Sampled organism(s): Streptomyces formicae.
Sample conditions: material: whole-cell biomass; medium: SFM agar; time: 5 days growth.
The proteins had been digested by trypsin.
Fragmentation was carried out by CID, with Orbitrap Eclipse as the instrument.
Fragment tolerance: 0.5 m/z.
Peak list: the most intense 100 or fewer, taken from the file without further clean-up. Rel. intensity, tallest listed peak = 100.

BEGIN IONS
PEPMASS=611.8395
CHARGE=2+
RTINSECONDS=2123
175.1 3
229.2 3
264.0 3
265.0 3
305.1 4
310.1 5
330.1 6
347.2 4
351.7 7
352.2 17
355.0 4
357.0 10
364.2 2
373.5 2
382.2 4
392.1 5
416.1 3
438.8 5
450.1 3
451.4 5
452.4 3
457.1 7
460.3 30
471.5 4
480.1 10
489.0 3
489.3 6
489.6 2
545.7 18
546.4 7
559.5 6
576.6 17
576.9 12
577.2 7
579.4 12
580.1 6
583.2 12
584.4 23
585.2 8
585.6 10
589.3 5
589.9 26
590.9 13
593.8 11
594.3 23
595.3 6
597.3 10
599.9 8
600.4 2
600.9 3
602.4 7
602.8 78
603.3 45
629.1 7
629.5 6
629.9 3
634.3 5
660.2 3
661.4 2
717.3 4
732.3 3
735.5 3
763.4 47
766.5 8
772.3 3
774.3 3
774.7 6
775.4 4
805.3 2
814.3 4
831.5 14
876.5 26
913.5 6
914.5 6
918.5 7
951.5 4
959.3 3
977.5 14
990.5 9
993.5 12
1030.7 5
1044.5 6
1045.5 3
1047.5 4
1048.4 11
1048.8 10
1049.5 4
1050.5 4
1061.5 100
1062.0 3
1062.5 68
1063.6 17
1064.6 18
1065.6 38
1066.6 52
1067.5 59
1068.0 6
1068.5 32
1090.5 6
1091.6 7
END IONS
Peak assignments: 602.8 (precursor-H2O++) | 763.4 (b4) | 460.3 (y4) | 876.5 (b5) | 831.5 (y7) | 977.5 (b6) | 489.3 (b2-NH3) | 589.3 (y5) | 634.3 (b3) | 392.1 (b1) | 347.2 (y3) | 717.3 (y6) | 175.1 (y1) | 229.2 (y2-NH3) | 364.2 (a1)
Best candidate: (tmtpro)-SNQELTAR
How sure: 99%
Modified residues: a TMTpro tag on the N-terminus; Theoretical neutral mass: 1221.6638 Da; Mass error: +0.5 ppm; Share of listed intensity explained: 20%; Cleavages seen: 7 of 7; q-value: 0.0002; Protein match: Acetylornithine aminotransferase (argD, A0A291Q3S8); Species: Streptomyces formicae